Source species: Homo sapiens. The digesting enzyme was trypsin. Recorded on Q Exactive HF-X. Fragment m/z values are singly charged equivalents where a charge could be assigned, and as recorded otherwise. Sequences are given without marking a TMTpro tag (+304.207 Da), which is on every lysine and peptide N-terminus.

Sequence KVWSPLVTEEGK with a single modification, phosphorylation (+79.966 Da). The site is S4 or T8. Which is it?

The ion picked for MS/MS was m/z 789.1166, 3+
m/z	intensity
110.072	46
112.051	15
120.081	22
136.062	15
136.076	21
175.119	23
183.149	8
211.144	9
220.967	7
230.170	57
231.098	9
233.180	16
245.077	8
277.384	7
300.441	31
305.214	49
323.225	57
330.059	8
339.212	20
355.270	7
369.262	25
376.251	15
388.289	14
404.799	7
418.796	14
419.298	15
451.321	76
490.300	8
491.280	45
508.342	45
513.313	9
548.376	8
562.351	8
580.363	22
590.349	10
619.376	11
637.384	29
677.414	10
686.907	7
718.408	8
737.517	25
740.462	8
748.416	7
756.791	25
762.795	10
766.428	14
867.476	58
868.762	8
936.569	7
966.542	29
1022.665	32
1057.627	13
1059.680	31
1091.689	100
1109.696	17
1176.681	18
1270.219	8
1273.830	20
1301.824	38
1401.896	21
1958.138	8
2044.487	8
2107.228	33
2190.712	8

The site is S4, that is, KVWS[+79.9663]PLVTEEGK. Placement on S4 fits y5 at 867.476, y6 at 966.542 and y8 at 1176.681; placement on T8 does not.

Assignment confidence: 99%
What each peak is:
mz,ion
1091.689,b4-H3PO4
451.321,y1
867.476,y5
305.214,whole tag
508.342,y2
1301.824,b6-H3PO4
1022.665,b3
966.542,y6
637.384,y3
737.517,b1
369.262,b1++
1176.681,y8
419.298,b2++ M+1
418.796,b2++
766.428,y4
619.376,y3-H2O
748.416,y4-H2O